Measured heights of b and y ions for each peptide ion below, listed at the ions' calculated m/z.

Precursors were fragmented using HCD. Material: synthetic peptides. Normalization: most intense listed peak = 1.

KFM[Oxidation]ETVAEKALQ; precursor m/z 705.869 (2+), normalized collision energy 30
147.076:1.00 = y1
260.160:0.45 = y2
276.171:0.10 = b2
331.198:0.06 = y3
423.206:0.03 = b3
459.293:0.16 = y4
540.773:0.10 = b9 2+
552.249:0.13 = b4
576.292:0.90 = b10 2+
588.335:0.13 = y5
632.834:0.55 = b11 2+
641.821:0.06 = y11 2+
653.296:0.10 = b5
659.372:0.19 = y6
752.365:0.13 = b6
758.441:0.10 = y7
823.402:0.19 = b7
859.488:0.06 = y8
952.444:0.39 = b8
988.531:0.06 = y9
1080.539:0.16 = b9
1135.566:0.10 = y10
1151.577:0.19 = b10
1264.661:0.13 = b11
1282.635:0.10 = y11

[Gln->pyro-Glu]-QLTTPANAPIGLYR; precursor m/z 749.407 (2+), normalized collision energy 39
175.119:0.39 = y1
225.123:0.18 = b2
326.171:0.18 = b3
338.182:0.12 = y2
451.266:0.03 = y3
508.288:0.24 = y4
621.372:0.06 = y5
718.425:0.82 = y6
789.462:0.34 = y7
903.505:0.43 = y8
974.542:0.37 = y9
1071.595:1.00 = y10
1172.642:0.04 = y11

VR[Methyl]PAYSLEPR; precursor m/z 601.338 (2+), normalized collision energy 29
272.172:0.11 = y2
601.346:1.00 = b5
930.504:0.10 = b8
932.484:0.04 = y8

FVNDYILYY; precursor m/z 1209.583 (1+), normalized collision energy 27
247.144:0.09 = b2
345.145:0.11 = y2
361.187:0.14 = b3
476.214:0.54 = b4
639.277:0.85 = b5
752.361:1.00 = b6
865.445:0.52 = b7
1028.509:0.22 = b8

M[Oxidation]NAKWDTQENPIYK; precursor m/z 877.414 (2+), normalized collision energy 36
147.113:0.32 = y1
262.086:0.92 = b2
310.176:1.00 = y2
333.123:0.66 = b3
423.260:0.12 = y3
461.218:0.04 = b4
496.219:0.06 = b8 2+
520.313:0.82 = y4
560.740:0.19 = b9 2+
617.761:0.14 = b10 2+
634.356:0.23 = y5
647.297:0.03 = b5
666.288:0.09 = b11 2+
762.324:0.12 = b6
763.398:0.05 = y6
863.372:0.04 = b7
891.457:0.04 = y7
991.430:0.11 = b8
992.505:0.28 = y8
1107.532:0.34 = y9
1120.473:0.05 = b9
1234.516:0.27 = b10
1293.611:0.30 = y10

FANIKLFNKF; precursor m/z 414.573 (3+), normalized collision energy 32
166.086:1.00 = y1
219.113:0.32 = b2
294.181:0.30 = y2
333.156:0.27 = b3
408.224:0.18 = y3
455.281:0.05 = y7 2+
547.821:0.13 = y9 2+
555.293:0.28 = y4
668.377:0.30 = y5
687.419:0.10 = b6
796.472:0.38 = y6
909.556:0.08 = y7

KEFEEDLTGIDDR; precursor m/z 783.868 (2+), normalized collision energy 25
175.119:0.29 = y1
258.145:0.16 = b2
290.146:1.00 = y2
405.173:0.14 = y3
405.213:0.14 = b3
517.243:0.02 = y9 2+
518.257:0.05 = y4
534.256:0.16 = b4
575.278:0.36 = y5
655.299:0.02 = y11 2+
663.298:0.14 = b5
676.326:0.37 = y6
719.820:0.03 = y12 2+
778.325:0.30 = b6
789.410:0.46 = y7
891.409:0.16 = b7
904.437:0.38 = y8
992.457:0.13 = b8
1033.480:0.36 = y9
1049.479:0.03 = b9
1162.522:0.30 = y10
1277.590:0.31 = b11
1309.591:0.47 = y11
1392.617:0.06 = b12
1438.633:0.21 = y12

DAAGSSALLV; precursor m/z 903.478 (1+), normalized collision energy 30
187.071:0.09 = b2
231.170:0.14 = y2
258.108:0.21 = b3
315.130:0.30 = b4
402.162:0.25 = b5
489.194:0.20 = b6
560.231:1.00 = b7
673.315:0.71 = b8
786.399:0.14 = b9